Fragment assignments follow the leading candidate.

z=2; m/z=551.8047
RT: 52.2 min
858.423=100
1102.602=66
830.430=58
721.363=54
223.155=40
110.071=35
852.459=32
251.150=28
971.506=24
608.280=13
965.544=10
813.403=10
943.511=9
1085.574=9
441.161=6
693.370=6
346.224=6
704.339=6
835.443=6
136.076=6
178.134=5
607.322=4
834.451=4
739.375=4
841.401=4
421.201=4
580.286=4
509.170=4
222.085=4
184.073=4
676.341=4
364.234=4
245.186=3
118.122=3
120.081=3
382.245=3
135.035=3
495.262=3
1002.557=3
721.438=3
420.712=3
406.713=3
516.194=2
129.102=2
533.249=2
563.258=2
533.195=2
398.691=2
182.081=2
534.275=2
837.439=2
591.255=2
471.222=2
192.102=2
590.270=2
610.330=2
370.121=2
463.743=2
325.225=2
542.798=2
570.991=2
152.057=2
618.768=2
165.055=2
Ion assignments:
ion	m/z
b7	858.423
parent	1102.602
a7	830.430
b6	721.363
a2	223.155
Imm-H	110.071
y7	852.459
b2	251.150
b8	971.506
y8	965.544
a8	943.511
a6	693.370
b3-H2O	346.224
b6-NH3	704.339
b5	607.322
y7-H2O	834.451
y6	739.375
b7-NH3	841.401
b7-NH3++	421.201
b3	364.234
y2	245.186
y3	382.245
b7-H2O++	420.712
int(IENN)	471.222
y5	610.330
parent-H2O++	542.798
Candidate sequences:
* HIIENNHIL, very high, 99%
Modifications: none | Error: +1.6 ppm | Explained intensity: 80% | Backbone bonds with an ion: 8 of 8 | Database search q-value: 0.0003 | Source protein: Protein mono-ADP-ribosyltransferase PARP9 (PARP9, Q8IXQ6) | Protein positions: 544-552 | Taxon: Homo sapiens | Stretches of unproven order: none

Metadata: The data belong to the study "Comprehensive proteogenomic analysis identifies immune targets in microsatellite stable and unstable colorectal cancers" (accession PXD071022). The specimen is from Homo sapiens. The spectra come from peptides that were not subjected to protease digestion. Acquired on Orbitrap Ascend.